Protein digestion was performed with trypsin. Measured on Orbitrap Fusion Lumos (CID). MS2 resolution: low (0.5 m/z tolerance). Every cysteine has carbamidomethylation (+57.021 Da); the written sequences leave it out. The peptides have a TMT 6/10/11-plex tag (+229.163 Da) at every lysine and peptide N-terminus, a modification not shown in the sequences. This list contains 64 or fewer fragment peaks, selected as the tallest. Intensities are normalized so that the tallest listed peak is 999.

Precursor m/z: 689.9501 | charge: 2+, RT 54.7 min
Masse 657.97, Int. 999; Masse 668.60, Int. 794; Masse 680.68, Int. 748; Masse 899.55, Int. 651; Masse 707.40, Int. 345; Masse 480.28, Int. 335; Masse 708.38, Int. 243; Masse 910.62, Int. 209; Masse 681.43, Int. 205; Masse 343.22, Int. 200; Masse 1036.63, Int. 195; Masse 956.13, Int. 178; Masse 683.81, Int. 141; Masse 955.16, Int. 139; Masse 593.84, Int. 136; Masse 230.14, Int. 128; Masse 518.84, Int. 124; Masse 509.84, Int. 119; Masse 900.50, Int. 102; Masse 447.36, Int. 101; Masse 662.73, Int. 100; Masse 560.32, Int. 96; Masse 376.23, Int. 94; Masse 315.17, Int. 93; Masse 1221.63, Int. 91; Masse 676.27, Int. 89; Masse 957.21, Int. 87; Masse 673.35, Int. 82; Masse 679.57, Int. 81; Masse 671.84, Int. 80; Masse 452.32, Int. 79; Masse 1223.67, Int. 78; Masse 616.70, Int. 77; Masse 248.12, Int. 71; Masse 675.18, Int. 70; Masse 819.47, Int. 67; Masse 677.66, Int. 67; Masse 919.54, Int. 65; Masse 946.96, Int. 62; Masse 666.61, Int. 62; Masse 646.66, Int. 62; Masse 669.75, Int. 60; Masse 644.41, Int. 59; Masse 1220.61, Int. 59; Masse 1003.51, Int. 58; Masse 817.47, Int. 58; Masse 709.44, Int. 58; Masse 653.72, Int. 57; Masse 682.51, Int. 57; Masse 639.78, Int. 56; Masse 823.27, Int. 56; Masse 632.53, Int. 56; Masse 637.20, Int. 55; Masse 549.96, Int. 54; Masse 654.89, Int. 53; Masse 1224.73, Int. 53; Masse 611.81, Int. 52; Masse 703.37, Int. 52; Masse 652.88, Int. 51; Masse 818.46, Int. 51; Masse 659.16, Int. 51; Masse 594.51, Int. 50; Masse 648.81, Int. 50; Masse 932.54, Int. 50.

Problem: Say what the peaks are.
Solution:
m/z 376.23: y_1
m/z 447.36: y_2
m/z 560.32: y_3
m/z 673.35: y_4
m/z 899.55: y_6
m/z 1036.63: y_7
m/z 518.84: y_7 2+
m/z 343.22: b_1
m/z 480.28: b_2
m/z 819.47: b_5
m/z 932.54: b_6
m/z 1003.51: b_7
m/z 509.84: y_7-H2O 2+
m/z 315.17: a_1
m/z 452.32: a_2
m/z 680.68: precursor-H2O 2+
m/z 900.50: y_6 M+1

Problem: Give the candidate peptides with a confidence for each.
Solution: IHPELLAK
Chance of being right: 0.99

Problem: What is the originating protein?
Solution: Core histone macro-H2A.2 (MACROH2A2, Q9P0M6), residues 109 to 116; the same sequence is also encoded elsewhere (other genes: 1).

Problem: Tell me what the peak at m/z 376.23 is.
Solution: m/z 376.23, ion y_1, the last residue (K), charge 1+.

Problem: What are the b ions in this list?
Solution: b1, b2, b5, b6 and b7.